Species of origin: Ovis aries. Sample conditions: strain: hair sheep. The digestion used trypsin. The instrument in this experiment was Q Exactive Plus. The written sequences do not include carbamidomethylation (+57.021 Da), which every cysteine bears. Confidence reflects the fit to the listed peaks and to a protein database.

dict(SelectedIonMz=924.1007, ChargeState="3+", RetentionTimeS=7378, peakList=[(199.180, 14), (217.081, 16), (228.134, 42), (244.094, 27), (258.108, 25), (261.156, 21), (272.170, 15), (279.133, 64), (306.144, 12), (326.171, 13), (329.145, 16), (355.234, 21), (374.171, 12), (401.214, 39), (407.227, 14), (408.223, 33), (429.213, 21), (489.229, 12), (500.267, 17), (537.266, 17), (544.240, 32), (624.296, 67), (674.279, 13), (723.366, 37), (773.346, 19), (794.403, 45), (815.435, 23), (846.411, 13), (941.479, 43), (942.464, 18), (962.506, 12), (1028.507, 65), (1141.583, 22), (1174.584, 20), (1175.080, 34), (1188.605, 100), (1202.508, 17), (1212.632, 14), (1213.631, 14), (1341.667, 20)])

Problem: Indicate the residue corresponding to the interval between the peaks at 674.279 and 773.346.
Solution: The two peaks differ by 99.067; this matches valine (V), residue mass 99.068.

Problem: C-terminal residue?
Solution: K, lysine.

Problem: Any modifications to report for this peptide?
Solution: No, none to report.

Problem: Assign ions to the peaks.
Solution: y2 at 261.156, y3 at 408.223, y4 at 537.266, y5 at 624.296, y6 at 723.366, y7 at 794.403, y8 at 941.479, y9 at 1028.507, y10 at 1141.583, y11 at 1212.632, y12 at 1341.667, y17^2 at 942.464, b3 at 228.134, b7 at 674.279, b8 at 773.346, b12 at 1202.508, int SE at 217.081, int NE at 244.094, int QE at 258.108, int SFA at 306.144, int DVN at 329.145, int LME at 374.171, y11 M+1 at 1213.631

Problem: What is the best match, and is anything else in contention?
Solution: GGLMEADVNEEGVQEALSFAVSEFNK [confident]

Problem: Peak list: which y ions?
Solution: y2, y3, y4, y5, y6, y7, y8, y9, y10, y11, y12 and y17.

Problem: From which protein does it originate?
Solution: Uncharacterized protein (JEQ12_004284, A0A6P9FQW5), residues 38 to 63.

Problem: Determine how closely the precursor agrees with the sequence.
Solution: Calculated m/z: 924.1007; error: 0.0 ppm.

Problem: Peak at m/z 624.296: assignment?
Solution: It is y5 at m/z 624.296: the last 5 residues (SEFNK), charge 1+.